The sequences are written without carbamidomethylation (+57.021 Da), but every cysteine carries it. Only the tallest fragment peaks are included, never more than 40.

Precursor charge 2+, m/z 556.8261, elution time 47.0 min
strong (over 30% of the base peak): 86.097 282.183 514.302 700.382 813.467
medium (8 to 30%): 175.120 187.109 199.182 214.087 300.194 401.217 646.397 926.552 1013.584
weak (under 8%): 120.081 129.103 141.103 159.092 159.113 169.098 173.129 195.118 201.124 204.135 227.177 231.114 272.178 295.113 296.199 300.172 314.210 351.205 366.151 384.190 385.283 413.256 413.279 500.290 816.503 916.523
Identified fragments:
175.12: y1 +R
401.22: y3 +PE
514.30: y4 +L
700.38: y5 +W
813.47: y6 +I
926.55: y7 +I
1013.58: y8 +S
187.11: b2 +VS
300.19: b3 +I
413.28: b4 +I
384.19: y3-NH3
169.10: b2-H2O
282.18: b3-H2O
159.11: a2
385.28: a4
173.13: int(SI-CO)
199.18: int(II-CO)
201.12: int(SI)
227.18: int(II)
272.18: int(IW-CO)
296.20: int(SII-H2O)
300.17: int(IW)
314.21: int(SII)
413.26: int(IIW)
500.29: int(SIIW)
86.10: imm(L/I)
159.09: imm(W)
Rank 1: VSIIWLPER 0.99
Modified residues: none | Explained intensity: 87% | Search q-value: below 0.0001 | Measured neutral mass: 1111.638 Da | Order not shown by the fragments: P7-E8
Likely co-fragmented peptide: FM[Oxidation]AVPVVFGK, charge 2, m/z 555.80; its peaks: y2 204.14, b2 295.11, y3 351.21, b3 366.15, y6 646.40, y8 816.50

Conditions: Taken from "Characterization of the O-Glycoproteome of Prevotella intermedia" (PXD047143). Origin (species): Prevotella intermedia ATCC 25611 = DSM 20706. Experimental condition: strain: ATCC 25611. The digesting enzyme was trypsin. Analysis was carried out on Orbitrap Fusion Lumos.